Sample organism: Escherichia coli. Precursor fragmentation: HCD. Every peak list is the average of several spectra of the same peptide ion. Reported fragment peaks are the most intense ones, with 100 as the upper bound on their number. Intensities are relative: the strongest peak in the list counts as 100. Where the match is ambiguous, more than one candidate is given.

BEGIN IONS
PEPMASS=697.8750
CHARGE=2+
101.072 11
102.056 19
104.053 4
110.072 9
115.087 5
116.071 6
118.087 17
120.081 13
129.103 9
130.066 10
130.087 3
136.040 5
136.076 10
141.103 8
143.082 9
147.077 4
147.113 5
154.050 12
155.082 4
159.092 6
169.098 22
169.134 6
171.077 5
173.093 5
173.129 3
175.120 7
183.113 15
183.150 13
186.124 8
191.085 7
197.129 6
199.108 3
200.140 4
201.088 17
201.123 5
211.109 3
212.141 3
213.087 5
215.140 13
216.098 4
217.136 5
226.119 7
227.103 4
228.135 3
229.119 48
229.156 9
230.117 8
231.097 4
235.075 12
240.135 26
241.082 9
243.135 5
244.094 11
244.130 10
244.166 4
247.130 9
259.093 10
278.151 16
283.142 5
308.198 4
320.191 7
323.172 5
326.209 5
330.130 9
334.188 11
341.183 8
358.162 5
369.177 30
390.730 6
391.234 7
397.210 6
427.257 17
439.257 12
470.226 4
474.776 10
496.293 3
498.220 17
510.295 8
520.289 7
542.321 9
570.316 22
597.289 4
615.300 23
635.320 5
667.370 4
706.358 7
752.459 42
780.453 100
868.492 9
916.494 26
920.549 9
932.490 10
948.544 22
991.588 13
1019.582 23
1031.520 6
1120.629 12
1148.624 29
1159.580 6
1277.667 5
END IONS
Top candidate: RLGGWPLPAAEEV
Assignment confidence: confident
Formula: C64H99N17O18
Matched peaks:
y1: 118.087
y2: 247.130
y6: 615.300
b5: 570.316
b6: 667.370
b6^2: 334.188
b7: 780.453
b7^2: 390.730
b8^2: 439.257
b9: 948.544
b9^2: 474.776
b10: 1019.582
b10^2: 510.295
b11: 1148.624
b12: 1277.667
y2-18: 229.119
y3-18: 358.162
y6-18: 597.289
a5: 542.321
a7: 752.459
a9: 920.549
a10: 991.588
a11: 1120.629
internal LGG: 228.135
internal PAA: 240.135
internal PLP: 308.198
internal AEE: 330.130
internal PAAE: 369.177
internal PAAEE: 498.220
E immonium: 102.056
W immonium: 159.092